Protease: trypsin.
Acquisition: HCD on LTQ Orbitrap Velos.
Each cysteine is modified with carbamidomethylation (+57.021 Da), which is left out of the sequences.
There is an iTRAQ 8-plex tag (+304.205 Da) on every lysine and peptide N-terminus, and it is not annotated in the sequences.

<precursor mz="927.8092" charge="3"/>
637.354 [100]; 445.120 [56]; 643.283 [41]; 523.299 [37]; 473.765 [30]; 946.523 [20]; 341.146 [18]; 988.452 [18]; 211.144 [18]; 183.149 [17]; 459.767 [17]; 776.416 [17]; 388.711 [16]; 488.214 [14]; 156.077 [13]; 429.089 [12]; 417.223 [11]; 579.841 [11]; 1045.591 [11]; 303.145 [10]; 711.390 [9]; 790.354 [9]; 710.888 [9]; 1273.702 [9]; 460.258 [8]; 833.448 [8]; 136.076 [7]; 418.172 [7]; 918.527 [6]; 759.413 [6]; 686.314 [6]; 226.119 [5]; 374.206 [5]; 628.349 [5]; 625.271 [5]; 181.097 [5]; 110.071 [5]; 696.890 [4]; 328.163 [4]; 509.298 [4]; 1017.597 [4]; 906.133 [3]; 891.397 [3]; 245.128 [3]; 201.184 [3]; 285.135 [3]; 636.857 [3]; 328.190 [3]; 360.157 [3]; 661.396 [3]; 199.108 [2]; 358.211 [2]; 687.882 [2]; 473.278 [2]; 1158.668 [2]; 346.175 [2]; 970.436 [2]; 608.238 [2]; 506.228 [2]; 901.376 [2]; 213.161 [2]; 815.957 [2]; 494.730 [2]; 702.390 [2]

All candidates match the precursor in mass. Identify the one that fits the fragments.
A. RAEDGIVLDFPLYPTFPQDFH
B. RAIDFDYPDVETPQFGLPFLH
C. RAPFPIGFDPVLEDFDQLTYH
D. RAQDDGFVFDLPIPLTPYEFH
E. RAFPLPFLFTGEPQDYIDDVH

A

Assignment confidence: very strong
Labelled peaks:
110.071,Imm-H
136.076,Imm-Y
156.077,y1
181.097,int(PT-H2O)
183.149,int(PL-CO)
199.108,int(PT)
211.144,int(PL)
213.161,int(IV)
226.119,int(PQ)
245.128,int(FP)
285.135,y2-H2O
303.145,y2
328.163,int(PTF-H2O)
328.190,int(VLD)
341.146,int(PQD)
346.175,int(PTF)
358.211,int(FPL)
360.157,int(DFP)
374.206,int(PLY)
388.711,b4 2+
417.223,b5 2+
418.172,y3
473.765,b6 2+
488.214,int(FPQD)
494.730,y8 2+
523.299,b7 2+
579.841,b8 2+
625.271,y5-H2O
628.349,b9-H2O 2+
637.354,b9 2+
643.283,y5
661.396,b3
686.314,int(PTFPQD)
710.888,b10 2+
711.390,b10 2+ isotope
759.413,b11 2+
776.416,b4
790.354,y6
815.957,b12 2+
833.448,b5
891.397,y7
918.527,a6
946.523,b6
970.436,y8-H2O
988.452,y8
1017.597,a7
1045.591,b7
1158.668,b8
1273.702,b9